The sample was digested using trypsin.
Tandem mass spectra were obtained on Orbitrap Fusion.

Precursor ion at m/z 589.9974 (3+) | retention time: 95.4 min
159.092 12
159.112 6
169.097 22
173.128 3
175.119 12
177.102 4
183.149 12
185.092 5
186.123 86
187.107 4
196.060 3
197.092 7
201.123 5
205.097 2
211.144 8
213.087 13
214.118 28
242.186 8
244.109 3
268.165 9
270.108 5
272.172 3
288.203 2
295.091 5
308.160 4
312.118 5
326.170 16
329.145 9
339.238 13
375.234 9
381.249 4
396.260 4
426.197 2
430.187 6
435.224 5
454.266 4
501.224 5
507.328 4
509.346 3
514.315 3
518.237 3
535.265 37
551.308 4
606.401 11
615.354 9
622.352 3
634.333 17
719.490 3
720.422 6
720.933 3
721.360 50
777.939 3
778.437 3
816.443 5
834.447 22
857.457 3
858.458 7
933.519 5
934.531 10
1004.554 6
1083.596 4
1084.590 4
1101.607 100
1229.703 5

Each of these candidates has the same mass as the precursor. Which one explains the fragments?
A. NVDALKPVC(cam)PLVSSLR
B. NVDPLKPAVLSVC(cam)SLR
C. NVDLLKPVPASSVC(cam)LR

Best fit: B

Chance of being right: 0.99
Explained peaks: 159.112 int(SV-CO) | 169.097 int(PA) | 173.128 int(LS-CO) | 175.119 y1 | 183.149 int(PL-CO) | 185.092 int(DP-CO) | 186.123 a2 | 187.107 int(SV) | 197.092 b2-NH3 | 201.123 int(LS) | 211.144 int(PL) | 213.087 int(DP) | 214.118 b2 | 242.186 int(LK) | 268.165 int(PAV) | 288.203 y2 | 312.118 b3-NH3 | 326.170 int(DPL) | 329.145 b3 | 339.238 int(PLK) | 375.234 y3 | 381.249 int(PAVL) | 396.260 int(KPAV) | 426.197 b4 | 454.266 int(DPLK) | 507.328 int(PLKPA) | 518.237 y4-NH3 | 535.265 y4 | 551.308 y10^2+ | 606.401 int(PLKPAV) | 615.354 y11^2+ | 634.333 y5 | 720.422 y13^2+ | 721.360 y6 | 777.939 y14^2+ | 778.437 y14^2+ iso1 | 816.443 y7-H2O | 834.447 y7 | 933.519 y8 | 934.531 b9 | 1004.554 y9 | 1083.596 y10-H2O | 1084.590 y10-H2O iso1 | 1101.607 y10 | 1229.703 y11